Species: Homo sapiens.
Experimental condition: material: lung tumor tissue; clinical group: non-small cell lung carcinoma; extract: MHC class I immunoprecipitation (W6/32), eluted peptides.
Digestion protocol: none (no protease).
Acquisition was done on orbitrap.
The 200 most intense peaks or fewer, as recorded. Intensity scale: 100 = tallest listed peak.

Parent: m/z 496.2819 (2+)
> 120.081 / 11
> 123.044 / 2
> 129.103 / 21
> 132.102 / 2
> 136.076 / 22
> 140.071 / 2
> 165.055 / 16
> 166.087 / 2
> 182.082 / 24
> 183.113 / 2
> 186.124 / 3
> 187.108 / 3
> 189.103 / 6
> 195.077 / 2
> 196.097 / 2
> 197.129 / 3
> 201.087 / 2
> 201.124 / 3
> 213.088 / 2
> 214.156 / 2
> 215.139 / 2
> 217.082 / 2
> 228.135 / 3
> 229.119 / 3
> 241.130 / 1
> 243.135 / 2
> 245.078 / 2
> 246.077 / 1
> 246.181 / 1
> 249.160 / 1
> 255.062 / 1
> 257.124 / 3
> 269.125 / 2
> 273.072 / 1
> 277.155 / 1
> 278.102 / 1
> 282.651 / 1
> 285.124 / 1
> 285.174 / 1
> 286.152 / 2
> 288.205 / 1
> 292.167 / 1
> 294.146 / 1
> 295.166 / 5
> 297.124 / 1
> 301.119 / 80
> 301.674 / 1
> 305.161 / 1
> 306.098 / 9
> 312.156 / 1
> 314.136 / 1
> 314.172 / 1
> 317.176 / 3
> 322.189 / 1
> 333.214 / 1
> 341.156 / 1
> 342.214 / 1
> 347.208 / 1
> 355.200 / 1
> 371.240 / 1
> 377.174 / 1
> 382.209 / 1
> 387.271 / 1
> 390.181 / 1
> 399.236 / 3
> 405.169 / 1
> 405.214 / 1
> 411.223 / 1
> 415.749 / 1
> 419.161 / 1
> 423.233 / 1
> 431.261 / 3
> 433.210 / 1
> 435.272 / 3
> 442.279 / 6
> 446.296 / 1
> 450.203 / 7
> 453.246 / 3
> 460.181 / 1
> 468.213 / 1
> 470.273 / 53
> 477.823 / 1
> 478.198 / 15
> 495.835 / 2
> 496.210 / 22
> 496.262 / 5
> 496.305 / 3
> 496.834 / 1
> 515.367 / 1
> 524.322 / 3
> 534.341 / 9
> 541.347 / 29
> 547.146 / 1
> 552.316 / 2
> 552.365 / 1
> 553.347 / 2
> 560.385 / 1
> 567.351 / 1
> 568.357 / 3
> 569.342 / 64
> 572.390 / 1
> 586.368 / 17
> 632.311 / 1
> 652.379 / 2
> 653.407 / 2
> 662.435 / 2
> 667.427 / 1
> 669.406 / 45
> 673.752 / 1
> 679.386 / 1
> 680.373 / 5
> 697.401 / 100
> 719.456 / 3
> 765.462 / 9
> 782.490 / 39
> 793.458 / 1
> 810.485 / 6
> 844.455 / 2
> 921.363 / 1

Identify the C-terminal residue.
Tyrosine, Y.

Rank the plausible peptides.
1. RELAVQIY (near certain)

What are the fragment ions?
m/z 136.076: imm. Y
m/z 182.082: y1
m/z 215.139: int(EL-CO)
m/z 228.135: int(VQ)
m/z 243.135: int(EL)
m/z 269.125: b2-NH3
m/z 277.155: y2-H2O
m/z 285.174: b5++
m/z 286.152: b2
m/z 295.166: y2
m/z 314.172: int(ELA)
m/z 371.240: a3
m/z 382.209: b3-NH3
m/z 399.236: b3
m/z 405.214: y3-H2O
m/z 442.279: a4
m/z 453.246: b4-NH3
m/z 470.273: b4
m/z 541.347: a5
m/z 552.316: b5-NH3
m/z 569.342: b5
m/z 669.406: a6
m/z 679.386: b6-H2O
m/z 680.373: b6-NH3
m/z 697.401: b6
m/z 782.490: a7
m/z 793.458: b7-NH3
m/z 810.485: b7

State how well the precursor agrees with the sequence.
By calculation the m/z is 496.2822, which means an error of -0.6 ppm.

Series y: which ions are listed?
y1 and y2.

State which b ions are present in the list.
b2, b3, b4, b5, b6 and b7.